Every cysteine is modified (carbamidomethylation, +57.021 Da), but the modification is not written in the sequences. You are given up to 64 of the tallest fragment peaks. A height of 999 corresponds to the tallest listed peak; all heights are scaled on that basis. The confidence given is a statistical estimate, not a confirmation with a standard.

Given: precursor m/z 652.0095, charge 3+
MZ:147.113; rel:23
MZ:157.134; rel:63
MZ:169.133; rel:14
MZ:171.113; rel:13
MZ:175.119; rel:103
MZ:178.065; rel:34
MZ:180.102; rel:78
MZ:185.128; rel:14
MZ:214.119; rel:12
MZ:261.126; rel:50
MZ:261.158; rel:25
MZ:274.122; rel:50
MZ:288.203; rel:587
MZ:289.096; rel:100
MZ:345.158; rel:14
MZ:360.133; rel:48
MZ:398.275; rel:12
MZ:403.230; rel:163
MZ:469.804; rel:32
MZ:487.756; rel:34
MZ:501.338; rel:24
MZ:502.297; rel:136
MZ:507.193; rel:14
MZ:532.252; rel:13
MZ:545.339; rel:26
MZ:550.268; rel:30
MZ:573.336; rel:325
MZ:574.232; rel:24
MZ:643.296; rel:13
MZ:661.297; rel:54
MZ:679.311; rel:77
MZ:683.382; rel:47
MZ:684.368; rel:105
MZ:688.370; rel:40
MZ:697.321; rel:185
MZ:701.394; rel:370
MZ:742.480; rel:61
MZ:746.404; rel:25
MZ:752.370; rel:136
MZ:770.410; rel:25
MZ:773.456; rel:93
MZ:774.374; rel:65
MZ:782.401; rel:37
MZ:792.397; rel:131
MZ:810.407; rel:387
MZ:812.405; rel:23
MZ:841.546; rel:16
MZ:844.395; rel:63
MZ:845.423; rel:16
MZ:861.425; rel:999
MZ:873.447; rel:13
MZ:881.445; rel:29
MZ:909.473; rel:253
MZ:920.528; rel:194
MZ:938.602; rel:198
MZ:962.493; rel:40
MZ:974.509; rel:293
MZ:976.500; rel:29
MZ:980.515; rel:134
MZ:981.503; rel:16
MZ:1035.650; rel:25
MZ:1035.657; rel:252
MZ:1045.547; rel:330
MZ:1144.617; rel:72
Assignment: no confident match
Measured neutral mass: 1953.007 Da

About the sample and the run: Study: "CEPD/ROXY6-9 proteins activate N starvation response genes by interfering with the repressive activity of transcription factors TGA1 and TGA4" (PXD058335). The sample was sourced from Arabidopsis thaliana. Conditions of this sample: strain: Col-0; material: root; treatment: biotin 150 µM, 1 h; extract: streptavidin pull-down of biotinylated proteins. The proteins underwent trypsin digestion. Acquired on Q Exactive HF. Where isotope peaks gave a fragment's charge, it was converted to its singly charged m/z.